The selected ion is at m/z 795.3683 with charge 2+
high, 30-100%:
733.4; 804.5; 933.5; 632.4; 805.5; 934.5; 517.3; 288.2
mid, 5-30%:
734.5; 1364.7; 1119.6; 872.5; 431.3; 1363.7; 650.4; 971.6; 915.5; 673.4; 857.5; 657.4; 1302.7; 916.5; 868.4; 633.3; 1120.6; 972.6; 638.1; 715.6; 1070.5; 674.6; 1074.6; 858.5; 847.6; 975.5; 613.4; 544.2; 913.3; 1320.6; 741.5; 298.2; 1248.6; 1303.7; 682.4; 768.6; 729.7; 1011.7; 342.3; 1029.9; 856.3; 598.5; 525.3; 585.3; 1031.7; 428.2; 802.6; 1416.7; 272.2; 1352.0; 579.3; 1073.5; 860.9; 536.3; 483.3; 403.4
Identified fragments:
288.2,y2 +LR
403.4,y3 +D
517.3,y4 +N
632.4,y5 +D
733.4,y6 +T
804.5,y7 +A
933.5,y8 +E
1119.6,y9 +E(cam)
1248.6,y10 +E
1363.7,y11 +D
682.4,y11 2+
342.3,b3 +LLD
657.4,b5 +EE(cam)
857.5,b7 +EA
1073.5,b9 +TD
1302.7,b11 +ND
915.5,y8-H2O
633.3,y5 isotope
734.5,y6 isotope
805.5,y7 isotope
858.5,b7 isotope
934.5,y8 isotope
1120.6,y9 isotope
1303.7,b11 isotope
Best candidate: LLDEE(cam)EATDNDLR
Reliability: fairly high
Error: +0.2 ppm
Matched intensity: 61%
Backbone bonds with an ion: 10 of 12
From protein: Programmed cell death 6-interacting protein (PDCD6IP, Q8WUM4)
Precursor neutral mass: 1588.722 Da
Residues whose order the peaks leave open: L12-R13

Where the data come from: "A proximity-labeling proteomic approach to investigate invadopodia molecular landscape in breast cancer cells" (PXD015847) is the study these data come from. The sample under study is from Homo sapiens. BioID proximity biotinylation was used to map the in-cell neighbours of the invadopodia protein Tks5 in MDA-MB-231 breast cancer cells seeded on gelatin. Biotinylated proteins captured from cells expressing full-length Tks5-BirA*, PX-domain-deleted Tks5-BirA* (short form, not localized to invadopodia) or BirA* alone were compared by label-free quantification, with biological duplicates each injected three times. Experimental condition: strain: MDA-MB-231; material: cells; extract: avidin pulldown of biotinylated proteins. The sample was digested using trypsin. The instrument in this experiment was LTQ Orbitrap Velos. Low-resolution MS/MS; allow 0.5 m/z on fragment masses.